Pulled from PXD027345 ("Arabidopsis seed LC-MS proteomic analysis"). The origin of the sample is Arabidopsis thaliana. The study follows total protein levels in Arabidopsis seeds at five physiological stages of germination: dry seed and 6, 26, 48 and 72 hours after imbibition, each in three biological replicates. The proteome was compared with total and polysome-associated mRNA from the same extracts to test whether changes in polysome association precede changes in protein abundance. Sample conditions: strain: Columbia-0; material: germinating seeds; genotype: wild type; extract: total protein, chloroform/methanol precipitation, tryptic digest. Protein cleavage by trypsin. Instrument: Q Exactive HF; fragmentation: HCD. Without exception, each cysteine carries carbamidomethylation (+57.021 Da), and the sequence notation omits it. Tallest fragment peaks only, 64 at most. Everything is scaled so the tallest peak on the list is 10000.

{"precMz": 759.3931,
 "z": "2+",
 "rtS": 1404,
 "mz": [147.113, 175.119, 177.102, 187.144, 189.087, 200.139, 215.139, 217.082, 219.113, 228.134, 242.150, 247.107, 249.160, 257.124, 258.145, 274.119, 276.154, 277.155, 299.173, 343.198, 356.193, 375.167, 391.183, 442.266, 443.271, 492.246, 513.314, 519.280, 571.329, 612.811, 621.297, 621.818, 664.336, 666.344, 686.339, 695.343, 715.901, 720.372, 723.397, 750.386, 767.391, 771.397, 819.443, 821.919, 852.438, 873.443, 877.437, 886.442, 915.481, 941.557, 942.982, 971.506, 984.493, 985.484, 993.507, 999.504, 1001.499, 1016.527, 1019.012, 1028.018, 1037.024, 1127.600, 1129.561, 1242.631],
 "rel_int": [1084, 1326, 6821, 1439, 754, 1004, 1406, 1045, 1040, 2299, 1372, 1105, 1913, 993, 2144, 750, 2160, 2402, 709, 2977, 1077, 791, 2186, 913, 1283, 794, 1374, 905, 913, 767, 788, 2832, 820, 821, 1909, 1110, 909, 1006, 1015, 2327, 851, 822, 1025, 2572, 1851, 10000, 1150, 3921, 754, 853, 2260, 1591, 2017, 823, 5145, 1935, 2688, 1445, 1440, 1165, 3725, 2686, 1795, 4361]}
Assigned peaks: y_1 at 147.113, y_2-H2O at 258.145, y_2 at 276.154, y_3 at 391.183, int. TFKD at 492.246, y_4 at 519.280, b_11-H2O^2 at 612.811, b_11^2 at 621.818, y_5 at 666.344, b_12^2 at 686.339, precursor-H2O^2 at 750.386, y_6 at 767.391, b_8 at 852.438, a_9 at 971.506, b_9 at 999.504, b_10 at 1127.600, b_11 at 1242.631
What it could be:
#1 SRGFGFVTFKDEK - 0.99
Modified residues: none; Precursor error: +2.8 ppm; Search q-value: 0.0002; Measured neutral mass: 1516.772 Da; Order not fixed by the main ion series: S1-V7